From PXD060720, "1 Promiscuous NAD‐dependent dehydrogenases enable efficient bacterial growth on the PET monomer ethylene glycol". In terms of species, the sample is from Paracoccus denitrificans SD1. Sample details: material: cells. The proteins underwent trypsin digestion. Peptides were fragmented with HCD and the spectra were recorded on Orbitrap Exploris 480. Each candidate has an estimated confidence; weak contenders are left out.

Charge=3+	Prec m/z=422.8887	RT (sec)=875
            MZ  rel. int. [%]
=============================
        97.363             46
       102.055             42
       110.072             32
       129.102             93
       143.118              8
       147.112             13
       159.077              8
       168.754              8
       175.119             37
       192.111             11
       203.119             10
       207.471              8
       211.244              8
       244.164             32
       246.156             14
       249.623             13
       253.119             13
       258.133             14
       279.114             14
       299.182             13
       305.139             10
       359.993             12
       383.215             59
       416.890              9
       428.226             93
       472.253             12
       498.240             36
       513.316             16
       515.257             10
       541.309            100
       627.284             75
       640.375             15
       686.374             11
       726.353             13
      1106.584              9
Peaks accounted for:
y1 +R	175.119
y2 +A	246.156
y3 +H	383.215
y3²⁺	192.111
y4 +D	498.240
y4²⁺	249.623
y5 +E	627.284
y6 +V	726.353
b3 +RAA	299.182
b4 +E	428.226
b5 +L	541.309
b6 +V	640.375
y5-H2O²⁺	305.139
a5	513.316
precursor-H2O³⁺	416.890
immonium E	102.055
immonium H	110.072
Best candidate: RAAELVEDHAR
Assignment confidence: secure
Molecular formula: C52H87N19O18; Calculated monoisotopic mass: 1265.6476 Da; Precursor mass error: -2.7 ppm; Explained intensity: 64%; Bonds covered: 8 of 10; Protein's organism: Paracoccus denitrificans; Neutral mass: 1265.644 Da; Stretches of unproven order: R1-A3